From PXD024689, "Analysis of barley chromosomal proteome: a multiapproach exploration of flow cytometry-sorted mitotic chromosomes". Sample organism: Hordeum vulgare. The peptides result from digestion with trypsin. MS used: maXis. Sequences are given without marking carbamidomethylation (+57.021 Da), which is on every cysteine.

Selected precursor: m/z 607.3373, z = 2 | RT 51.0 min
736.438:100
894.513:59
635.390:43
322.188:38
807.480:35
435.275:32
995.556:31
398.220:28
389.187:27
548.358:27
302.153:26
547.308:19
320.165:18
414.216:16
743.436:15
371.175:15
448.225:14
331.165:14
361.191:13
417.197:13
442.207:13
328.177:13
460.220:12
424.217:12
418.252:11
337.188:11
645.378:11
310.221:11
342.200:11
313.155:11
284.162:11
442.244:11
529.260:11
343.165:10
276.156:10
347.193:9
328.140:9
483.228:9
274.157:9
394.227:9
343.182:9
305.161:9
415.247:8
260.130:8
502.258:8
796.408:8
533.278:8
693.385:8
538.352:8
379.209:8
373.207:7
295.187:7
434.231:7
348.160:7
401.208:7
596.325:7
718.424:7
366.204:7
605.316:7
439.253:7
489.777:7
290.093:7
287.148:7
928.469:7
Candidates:
#1 AFTSATSLLFR [secure]
Mods: none; Formula: C56H88N14O16; Error: +8.0 ppm; Organism: Hordeum vulgare; Order taken from the database: A1-F2, F10-R11
Peaks accounted for:
ion	m/z
b3-H2O	302.153
y2-NH3	305.161
b3	320.165
y2	322.188
int. ATSL	373.207
b4-H2O	389.187
y3-NH3	418.252
y3	435.275
b5-H2O	460.220
y4	548.358
y5	635.390
y6-H2O	718.424
y6	736.438
y7	807.480
y8	894.513
y9	995.556